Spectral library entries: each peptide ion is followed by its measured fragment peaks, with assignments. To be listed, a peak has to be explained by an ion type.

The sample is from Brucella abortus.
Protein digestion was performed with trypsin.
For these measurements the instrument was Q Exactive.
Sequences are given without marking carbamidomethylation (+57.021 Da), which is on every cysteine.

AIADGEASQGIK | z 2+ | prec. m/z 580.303
975.468	77 [y10]
904.439	31 [y9]
789.414	36 [y8]
732.387	5 [y7]
603.348	20 [y6]
532.312	15 [y5]
445.278	6 [y4]
428.251	2 [y4-NH3]
373.137	2 [internal ADGE]
344.158	2 [internal ASQG]
317.219	11 [y3]
258.108	2 [internal GEA]
256.166	3 [b3]
244.092	2 [internal ADG]
187.072	6 [internal AD]
185.129	41 [b2]
159.076	3 [internal AS]
157.134	100 [a2]
147.114	3 [y1]
141.066	1 [internal AS-H2O]
130.087	1 [y1-NH3]
Confidence in the match: very strong, 99%

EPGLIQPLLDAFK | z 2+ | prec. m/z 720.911
1214.712	7 [y11]
1044.613	33 [y9]
931.528	24 [y8]
914.503	57 [y8-NH3]
913.515	19 [y8-H2O]
803.468	100 [y7]
706.420	6 [y6]
657.360	6 [internal PLLDAF]
638.351	2 [b6]
621.323	2 [b6-NH3]
593.330	12 [y5]
510.296	12 [b5]
509.309	5 [internal PGLIQ]
492.283	16 [b5-H2O]
482.302	3 [a5]
480.245	14 [y4]
457.264	2 [y8-H2O²⁺]
439.257	13 [internal PLLD]
397.209	6 [b4]
379.198	49 [b4-H2O]
369.214	3 [a4]
365.219	10 [y3]
324.229	2 [internal PLL]
294.182	9 [y2]
268.166	6 [internal PGL]
242.150	5 [internal IQ]
211.145	4 [internal PL]
209.093	16 [b2-H2O]
183.148	2 [internal PL-CO]
171.113	2 [internal GL]
155.082	2 [internal PG]
147.113	8 [y1]
143.118	45 [internal GL-CO]
129.103	3 [y1-H2O]
120.082	3 [imm. F]
Confidence in the match: very strong, 99%